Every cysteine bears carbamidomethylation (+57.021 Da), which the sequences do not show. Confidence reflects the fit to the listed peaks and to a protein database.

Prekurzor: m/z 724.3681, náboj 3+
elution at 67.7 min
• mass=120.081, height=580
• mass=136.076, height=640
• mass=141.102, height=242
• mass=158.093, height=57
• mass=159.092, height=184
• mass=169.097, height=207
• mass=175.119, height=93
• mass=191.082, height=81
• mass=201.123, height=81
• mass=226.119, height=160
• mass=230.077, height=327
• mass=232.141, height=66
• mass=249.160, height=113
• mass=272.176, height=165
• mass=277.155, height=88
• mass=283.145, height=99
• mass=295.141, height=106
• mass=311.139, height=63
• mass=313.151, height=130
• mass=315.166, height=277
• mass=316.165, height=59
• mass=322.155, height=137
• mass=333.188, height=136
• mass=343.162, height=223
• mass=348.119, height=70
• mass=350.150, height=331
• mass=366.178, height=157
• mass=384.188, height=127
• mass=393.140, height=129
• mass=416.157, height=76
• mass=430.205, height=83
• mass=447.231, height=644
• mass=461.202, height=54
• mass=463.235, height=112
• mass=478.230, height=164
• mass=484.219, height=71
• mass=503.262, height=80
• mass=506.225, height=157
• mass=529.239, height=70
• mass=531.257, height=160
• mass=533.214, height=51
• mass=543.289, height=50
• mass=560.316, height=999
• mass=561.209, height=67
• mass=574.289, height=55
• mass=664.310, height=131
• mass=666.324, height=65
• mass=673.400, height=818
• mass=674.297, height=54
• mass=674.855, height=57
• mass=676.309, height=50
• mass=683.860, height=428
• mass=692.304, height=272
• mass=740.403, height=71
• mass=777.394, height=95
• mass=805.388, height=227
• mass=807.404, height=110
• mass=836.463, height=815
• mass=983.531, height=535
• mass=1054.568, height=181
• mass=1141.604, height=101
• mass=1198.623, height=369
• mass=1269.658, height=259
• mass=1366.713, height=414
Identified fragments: 175.119 y1, 232.141 y2, 333.188 y3, 447.231 y4, 560.316 y5, 673.400 y6, 836.463 y7, 983.531 y8, 1054.568 y9, 1141.604 y10, 1198.623 y11, 1269.658 y12, 1366.713 y13, 683.860 y13^2, 740.403 y14^2, 230.077 b3, 343.162 b4, 506.225 b5, 692.304 b6, 805.388 b7, 158.093 y1-17, 316.165 y3-17, 430.205 y4-17, 543.289 y5-17, 674.855 y13-18^2, 674.297 b6-18, 315.166 a4, 478.230 a5, 664.310 a6, 777.394 a7, 141.102 int PA-28, 169.097 int PA, 226.119 int PAG, 249.160 int IY-28, 277.155 int IY, 283.145 int FY-28, 311.139 int FY, 313.151 int PAGS, 322.155 int YW-28, 350.150 int YW, 384.188 int PAGSA, 463.235 int IYW, 531.257 int PAGSAF, 120.081 F immonium, 136.076 Y immonium, 159.092 W immonium
Possible peptides:
  GGDIYWIPAGSAFYLLNTGR (prob. 99%)
Chemical formula: C102H147N25O28 | Calculated mass: 2170.0847 Da | Mass error: -1.0 ppm | Cleavages seen: 17 of 19 | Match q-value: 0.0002 | Precursor neutral mass: 2170.082 Da

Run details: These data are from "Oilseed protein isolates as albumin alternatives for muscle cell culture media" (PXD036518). Peptides were generated by digestion with trypsin. MS/MS on Orbitrap Exploris 480, fragmentation by HCD.